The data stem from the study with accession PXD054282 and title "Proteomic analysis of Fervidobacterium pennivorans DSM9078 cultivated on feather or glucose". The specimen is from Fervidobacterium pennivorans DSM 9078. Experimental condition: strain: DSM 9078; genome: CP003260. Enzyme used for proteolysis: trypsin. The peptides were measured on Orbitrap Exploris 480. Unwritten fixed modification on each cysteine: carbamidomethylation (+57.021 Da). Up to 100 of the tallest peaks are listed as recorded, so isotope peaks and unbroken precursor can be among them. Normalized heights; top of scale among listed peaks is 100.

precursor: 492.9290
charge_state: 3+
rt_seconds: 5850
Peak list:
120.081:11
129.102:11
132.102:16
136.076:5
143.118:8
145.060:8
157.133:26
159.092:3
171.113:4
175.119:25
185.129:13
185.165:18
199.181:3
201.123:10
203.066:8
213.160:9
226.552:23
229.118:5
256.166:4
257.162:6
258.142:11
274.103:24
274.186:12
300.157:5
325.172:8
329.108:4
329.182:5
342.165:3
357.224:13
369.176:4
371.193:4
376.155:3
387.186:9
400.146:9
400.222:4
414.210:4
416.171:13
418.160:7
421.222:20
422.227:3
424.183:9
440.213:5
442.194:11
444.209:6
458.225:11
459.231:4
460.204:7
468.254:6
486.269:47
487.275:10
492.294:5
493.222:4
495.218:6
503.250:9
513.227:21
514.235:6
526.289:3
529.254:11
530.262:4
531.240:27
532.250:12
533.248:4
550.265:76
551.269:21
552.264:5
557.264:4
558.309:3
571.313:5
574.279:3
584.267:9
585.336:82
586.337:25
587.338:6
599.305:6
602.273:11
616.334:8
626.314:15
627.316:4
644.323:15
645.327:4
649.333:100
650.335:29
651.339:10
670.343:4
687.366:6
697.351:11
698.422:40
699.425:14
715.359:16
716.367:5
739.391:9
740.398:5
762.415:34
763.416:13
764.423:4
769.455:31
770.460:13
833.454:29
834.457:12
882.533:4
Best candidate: SGISDALAIVEM[+15.9949]VR - almost certain
Formula: C62H109N17O22S; Theoretical neutral mass: 1475.7654 Da; Precursor error: -0.1 ppm; Backbone bonds with an ion: 11 of 13; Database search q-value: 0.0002; Source protein: Dipeptide epimerase (Ferpe_2005, H9UEW0); Organism: Fervidobacterium pennivorans; Neutral mass: 1475.765 Da; Stretches of unproven order: S1-G2, S4-D5
Identified fragments: int GI-CO 143.118, b2 145.060, int AL-CO 157.133, int GI 171.113, y1 175.119, int AL 185.129, int IV-CO 185.165, int IS 201.123, int SD 203.066, int IV 213.160, int VE 229.118, int ALA 256.166, y2-NH3 257.162, b3 258.142, int SDA 274.103, y2 274.186, int DAL 300.157, y5 2+ 325.172, y3-CH4SO 357.224, int DALA 371.193, int VEM[+15.9949] 376.155, int ISDA 387.186, y3 421.222, y3 13C 422.227, b5-H2O 442.194, b5 460.204, y4-CH4SO 486.269, y4-CH4SO 13C 487.275, b6-H2O 513.227, b6-H2O 13C 514.235, b6 531.240, y4 550.265, y4 13C 551.269, y5-CH4SO 585.336, y5-CH4SO 13C 586.337, y5-CH4SO 13C2 587.338, b7-H2O 626.314, b7-H2O 13C 627.316, b7 644.323, b7 13C 645.327, y5 649.333, y5 13C 650.335, y5 13C2 651.339, a8 687.366, b8-H2O 697.351, y6-CH4SO 698.422, y6-CH4SO 13C 699.425, b8 715.359, b8 13C 716.367, y6 762.415, y6 13C 763.416, y6 13C2 764.423, y7-CH4SO 769.455, y7-CH4SO 13C 770.460, y7 833.454, y7 13C 834.457, y8-CH4SO 882.533